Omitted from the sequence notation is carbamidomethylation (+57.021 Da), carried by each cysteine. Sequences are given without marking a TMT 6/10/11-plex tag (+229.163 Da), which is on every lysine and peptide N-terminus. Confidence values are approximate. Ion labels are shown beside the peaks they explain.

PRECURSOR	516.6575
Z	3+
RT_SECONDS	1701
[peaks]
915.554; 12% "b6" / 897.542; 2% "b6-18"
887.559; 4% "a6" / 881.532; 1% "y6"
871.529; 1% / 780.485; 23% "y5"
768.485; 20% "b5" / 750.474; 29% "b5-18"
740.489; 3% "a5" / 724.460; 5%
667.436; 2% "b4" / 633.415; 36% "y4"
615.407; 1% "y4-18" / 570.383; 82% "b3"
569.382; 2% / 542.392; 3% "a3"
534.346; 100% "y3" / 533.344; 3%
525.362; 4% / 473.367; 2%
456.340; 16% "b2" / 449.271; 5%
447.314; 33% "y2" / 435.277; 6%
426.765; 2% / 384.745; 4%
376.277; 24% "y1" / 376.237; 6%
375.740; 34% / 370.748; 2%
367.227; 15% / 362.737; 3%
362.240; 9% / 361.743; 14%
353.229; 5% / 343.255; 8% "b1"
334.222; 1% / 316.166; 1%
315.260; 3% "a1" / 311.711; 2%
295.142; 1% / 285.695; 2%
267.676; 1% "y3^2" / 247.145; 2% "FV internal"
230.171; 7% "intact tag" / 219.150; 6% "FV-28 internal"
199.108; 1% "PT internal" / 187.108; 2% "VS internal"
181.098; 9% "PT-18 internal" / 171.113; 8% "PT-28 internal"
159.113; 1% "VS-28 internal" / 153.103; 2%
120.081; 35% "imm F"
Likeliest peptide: ILNPTFVSAK
Estimated probability: 0.99
Formula: C67[13C]8H124N14[15N]2O18 | Precursor mass error: +1.2 ppm | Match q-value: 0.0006 | Observed mass: 1546.951 Da | Specificity: one end was not made by the enzyme | Residues the ladder does not order: none

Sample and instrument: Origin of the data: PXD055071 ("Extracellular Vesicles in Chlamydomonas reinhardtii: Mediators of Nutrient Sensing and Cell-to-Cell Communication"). The sample originates from Chlamydomonas reinhardtii. Sample details: material: extracellular vesicles from culture medium. Enzyme used for proteolysis: trypsin. Instrument: Orbitrap Fusion; fragmentation: HCD.